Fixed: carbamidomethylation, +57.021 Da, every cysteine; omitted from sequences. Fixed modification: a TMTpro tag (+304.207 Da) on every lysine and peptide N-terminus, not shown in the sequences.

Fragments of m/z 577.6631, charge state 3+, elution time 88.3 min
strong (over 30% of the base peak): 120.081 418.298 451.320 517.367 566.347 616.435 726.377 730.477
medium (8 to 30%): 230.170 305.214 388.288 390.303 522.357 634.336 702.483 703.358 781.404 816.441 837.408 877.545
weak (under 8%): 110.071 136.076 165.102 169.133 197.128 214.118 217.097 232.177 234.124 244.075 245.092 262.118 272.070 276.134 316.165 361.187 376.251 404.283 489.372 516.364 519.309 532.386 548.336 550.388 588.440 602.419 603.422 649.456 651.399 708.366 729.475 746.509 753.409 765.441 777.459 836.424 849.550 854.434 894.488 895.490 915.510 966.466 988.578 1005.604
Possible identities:
1. LVVNFQCDK - confident, 99%
Mods: only the fixed ones | Molecular formula: C65[13C]14H129N15[15N]4O21S | Precursor error: -0.4 ppm | Cleavages seen: 8 of 8 | Protein's organism: Mus musculus | Observed mass: 1729.967 Da
Fragment assignments: imm F (120.081), int(VN) (214.118), int(NF-28) (234.124), int(NF) (262.118), int(FQ) (276.134), intact tag (305.214), int(VNF) (361.187), a1 (390.303), b1 (418.298), y1 (451.320), a2 (489.372), b2 (517.367), y2-18 (548.336), y2 (566.347), a3 (588.440), b3 (616.435), a4 (702.483), y3-18 (708.366), y3 (726.377), b4 (730.477), y4-18 (836.424), y4-17 (837.408), a5 (849.550), y4 (854.434), b5 (877.545), b6-17 (988.578), b6 (1005.604)
Looks chimeric with: APDDLVAPVVK/3 at m/z 578.02, with y2 (550.388), y3 (649.456), b4 (703.358), y4 (746.509), b5 (816.441), b6 (915.510)

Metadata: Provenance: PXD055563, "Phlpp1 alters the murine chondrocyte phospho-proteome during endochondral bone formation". The biological source of the sample is Mus musculus. Sample details: material: chondrocytes; extract: total protein (unenriched); fraction: 04. Digestion was done with trypsin. Acquisition instrument: Orbitrap Fusion Lumos.